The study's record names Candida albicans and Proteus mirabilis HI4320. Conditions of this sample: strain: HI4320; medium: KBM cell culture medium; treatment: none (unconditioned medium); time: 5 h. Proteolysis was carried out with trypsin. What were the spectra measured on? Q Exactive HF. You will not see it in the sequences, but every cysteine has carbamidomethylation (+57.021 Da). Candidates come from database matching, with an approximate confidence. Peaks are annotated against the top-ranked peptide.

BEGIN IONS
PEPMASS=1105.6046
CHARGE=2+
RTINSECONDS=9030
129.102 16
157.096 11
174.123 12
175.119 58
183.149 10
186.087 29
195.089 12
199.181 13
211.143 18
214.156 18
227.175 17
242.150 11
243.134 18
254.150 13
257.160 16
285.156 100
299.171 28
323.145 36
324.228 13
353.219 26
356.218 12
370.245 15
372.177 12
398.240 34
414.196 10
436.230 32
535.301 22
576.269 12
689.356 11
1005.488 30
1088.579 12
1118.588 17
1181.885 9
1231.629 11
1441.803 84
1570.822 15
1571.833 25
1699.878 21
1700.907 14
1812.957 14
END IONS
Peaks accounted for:
y1 175.119
y5 576.269
y6 689.356
y9 1005.488
y10 1118.588
y13 1441.803
y14 1570.822
y15 1699.878
y16 1812.957
b2 157.096
b3 285.156
b4 398.240
a2 129.102
a3 257.160
a4 370.245
internal PL-CO 183.149
internal GQ 186.087
internal IL-CO 199.181
internal PL 211.143
internal QI-CO 214.156
internal IL 227.175
internal QI 242.150
internal LE 243.134
internal GQI 299.171
internal PLL 324.228
internal ILE 356.218
internal LEE 372.177
y14 isotope 1571.833
Rank 1: VGQILEEPLLINTTLSAQDR (99%)
Monoisotopic mass: 2209.1954 Da
Precursor error: -0.3 ppm
Order taken from the database: V1-G2, P8-L10, N12-T14, S16-D19